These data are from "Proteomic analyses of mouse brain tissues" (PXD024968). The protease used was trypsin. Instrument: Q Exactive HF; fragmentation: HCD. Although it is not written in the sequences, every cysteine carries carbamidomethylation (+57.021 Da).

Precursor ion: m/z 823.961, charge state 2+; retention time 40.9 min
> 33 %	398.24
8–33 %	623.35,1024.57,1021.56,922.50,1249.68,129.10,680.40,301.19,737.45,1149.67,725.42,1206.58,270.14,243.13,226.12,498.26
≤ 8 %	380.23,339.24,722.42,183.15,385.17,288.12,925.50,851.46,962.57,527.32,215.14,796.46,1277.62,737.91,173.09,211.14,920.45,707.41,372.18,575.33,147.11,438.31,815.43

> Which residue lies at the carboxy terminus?
Residue: lysine (K).

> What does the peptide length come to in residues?
Residues: 16.

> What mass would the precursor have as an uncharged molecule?
The value is 1645.907 Da, the product of (m/z − 1.00728) and 2.

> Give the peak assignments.
147.11,y1 +K
301.19,y3 +PG
398.24,y4 +P
623.35,y6 +PQ
722.42,y7 +V
851.46,y8 +E
922.50,y9 +A
1021.56,y10 +V
1149.67,y11 +K
575.33,y11++
680.40,y13++ +PI
737.91,y14++ +D
173.09,b2 +TA
288.12,b3 +D
385.17,b4 +P
498.26,b5 +I
725.42,b7 +KV
796.46,b8 +A
925.50,b9 +E
1024.57,b10 +V
1249.68,b12 +PQ
129.10,y1-H2O
380.23,y4-H2O
707.41,b7-H2O
183.15,PI-CO internal
211.14,PI internal
226.12,PQ internal
339.24,PIK internal
438.31,PIKV internal

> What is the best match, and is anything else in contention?
TADPIKVAEVPQPPGK, probability 0.99
Further peaks fit a co-eluting peptide: LEEAGGATSAQIEMNK, 2+, precursor 824.90. Ions: b2 243.13, b3 372.18, y8 920.45, y12 1206.58, y13 1277.62